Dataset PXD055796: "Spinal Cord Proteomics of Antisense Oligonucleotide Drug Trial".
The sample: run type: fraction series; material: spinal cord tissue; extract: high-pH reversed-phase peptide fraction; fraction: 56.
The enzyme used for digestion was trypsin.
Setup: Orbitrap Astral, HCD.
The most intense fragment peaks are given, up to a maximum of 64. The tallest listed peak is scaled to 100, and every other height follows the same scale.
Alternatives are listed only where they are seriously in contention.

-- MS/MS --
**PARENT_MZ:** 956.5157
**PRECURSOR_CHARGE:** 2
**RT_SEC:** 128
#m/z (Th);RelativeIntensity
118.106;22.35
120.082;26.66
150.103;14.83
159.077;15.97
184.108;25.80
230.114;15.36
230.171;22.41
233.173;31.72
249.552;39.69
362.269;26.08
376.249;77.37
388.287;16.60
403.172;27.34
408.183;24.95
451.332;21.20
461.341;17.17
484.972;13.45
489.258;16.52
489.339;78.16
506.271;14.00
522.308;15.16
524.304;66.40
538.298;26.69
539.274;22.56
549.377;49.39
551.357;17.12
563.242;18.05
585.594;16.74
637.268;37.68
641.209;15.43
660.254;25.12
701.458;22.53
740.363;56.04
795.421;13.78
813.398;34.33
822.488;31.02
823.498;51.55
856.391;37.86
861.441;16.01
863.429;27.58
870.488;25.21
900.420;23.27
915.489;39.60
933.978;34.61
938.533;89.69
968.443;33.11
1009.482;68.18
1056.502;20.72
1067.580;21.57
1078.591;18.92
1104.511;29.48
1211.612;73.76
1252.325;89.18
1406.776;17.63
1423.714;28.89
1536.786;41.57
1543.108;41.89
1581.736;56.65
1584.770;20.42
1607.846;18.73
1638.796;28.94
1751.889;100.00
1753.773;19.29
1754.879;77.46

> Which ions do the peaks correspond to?
823.498 → y4
938.533 → y5 +D
1067.580 → y6 +E
1211.612 → y8 +SG
1423.714 → y10 +PD
1536.786 → y11 +L
376.249 → b1 +[TMTpro]-A
489.339 → b2 +L
461.341 → a2

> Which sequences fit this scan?
[TMTpro]-ALPDSGEDRDTK[TMTpro]
Reliability: secure

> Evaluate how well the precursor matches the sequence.
Calculated m/z 956.5170 implies an error of -1.4 ppm.

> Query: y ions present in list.
y4, y5, y6, y8, y10 and y11.